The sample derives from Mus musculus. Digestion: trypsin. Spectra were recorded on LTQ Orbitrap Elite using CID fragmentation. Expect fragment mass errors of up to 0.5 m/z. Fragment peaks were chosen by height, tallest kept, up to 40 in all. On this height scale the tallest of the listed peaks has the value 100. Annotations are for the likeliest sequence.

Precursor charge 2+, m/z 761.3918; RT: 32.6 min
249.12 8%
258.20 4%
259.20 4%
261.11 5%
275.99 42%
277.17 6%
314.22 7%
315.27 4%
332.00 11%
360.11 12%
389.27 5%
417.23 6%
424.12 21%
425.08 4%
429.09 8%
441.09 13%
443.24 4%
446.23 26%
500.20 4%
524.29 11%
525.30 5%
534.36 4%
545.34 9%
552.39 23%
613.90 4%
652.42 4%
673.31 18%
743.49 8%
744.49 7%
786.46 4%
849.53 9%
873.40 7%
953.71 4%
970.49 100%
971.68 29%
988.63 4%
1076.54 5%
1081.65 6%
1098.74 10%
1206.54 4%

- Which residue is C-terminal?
  Lysine, K.

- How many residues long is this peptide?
  The peptide has 13 residues.

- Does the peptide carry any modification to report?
  Yes. Mods: oxidation on M3.

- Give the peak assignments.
  332.00 -> y3, 446.23 -> y4, 545.34 -> y5, 673.31 -> y6, 786.46 -> y7, 873.40 -> y8, 970.49 -> y9, 1098.74 -> y10, 424.12 -> b3, 552.39 -> b4, 849.53 -> b7, 1076.54 -> b9, 314.22 -> y3-H2O, 1081.65 -> y10-NH3, 259.20 -> b2-H2O, 534.36 -> b4-H2O, 249.12 -> a2, 524.29 -> a4, 425.08 -> b3 M+1, 971.68 -> y9 M+1

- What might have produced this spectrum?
  YLM[Oxidation]QPSLQVNQGK
Confidence: high, 99%
Runners-up: -

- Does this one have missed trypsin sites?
  No site was missed.